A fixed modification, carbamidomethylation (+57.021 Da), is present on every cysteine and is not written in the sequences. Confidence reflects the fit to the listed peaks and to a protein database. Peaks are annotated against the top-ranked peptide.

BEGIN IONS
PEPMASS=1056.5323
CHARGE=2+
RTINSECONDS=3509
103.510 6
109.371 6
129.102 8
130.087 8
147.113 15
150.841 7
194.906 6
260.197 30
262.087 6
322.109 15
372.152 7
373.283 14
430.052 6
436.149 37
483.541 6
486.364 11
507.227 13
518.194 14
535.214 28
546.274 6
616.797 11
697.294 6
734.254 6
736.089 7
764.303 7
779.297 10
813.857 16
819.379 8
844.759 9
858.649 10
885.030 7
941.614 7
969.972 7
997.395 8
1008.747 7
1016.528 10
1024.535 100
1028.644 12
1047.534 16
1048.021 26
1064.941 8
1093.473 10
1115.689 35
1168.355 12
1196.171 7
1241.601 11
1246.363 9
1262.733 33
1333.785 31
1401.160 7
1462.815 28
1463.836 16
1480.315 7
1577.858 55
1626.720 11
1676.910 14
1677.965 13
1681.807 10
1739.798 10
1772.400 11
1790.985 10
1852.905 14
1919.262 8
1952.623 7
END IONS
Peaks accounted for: 1024.54 prec-CH4SO²⁺; 1577.86 y14; 436.15 b4; 1115.69 y10; 1262.73 y11; 1333.79 y12; 260.20 y2; 535.21 b5; 1462.82 y13; 1048.02 prec-NH3²⁺; 1047.53 prec-H2O²⁺; 813.86 b15²⁺; 147.11 y1; 322.11 b3; 373.28 y3; 1676.91 y15; 1852.91 b17; 518.19 b5-NH3; 507.23 a5; 1028.64 y9; 1626.72 b15; 486.36 y4; 1790.99 y16; 1739.80 b16; 779.30 b7; 997.40 b9; 129.10 y1-H2O; 130.09 y1-NH3; 941.61 y8; 372.15 b4-CH4SO; 262.09 internal-M(+15.99)N
Top candidate: SSM(+15.99)NVDEAFSSLARDILLK - firm
Modifications: oxidation on M3 | Molecular formula: C90H150N24O32S | Calculated mass: 2111.0569 Da | Precursor error: -3.2 ppm | Bonds covered: 13 of 18 | From protein: Ras-related protein Rab-13 (RAB13, P51153) | Residues: 154-172 | Organism: Homo sapiens

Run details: Source species: Homo sapiens. Enzyme: trypsin. Fragmented using HCD.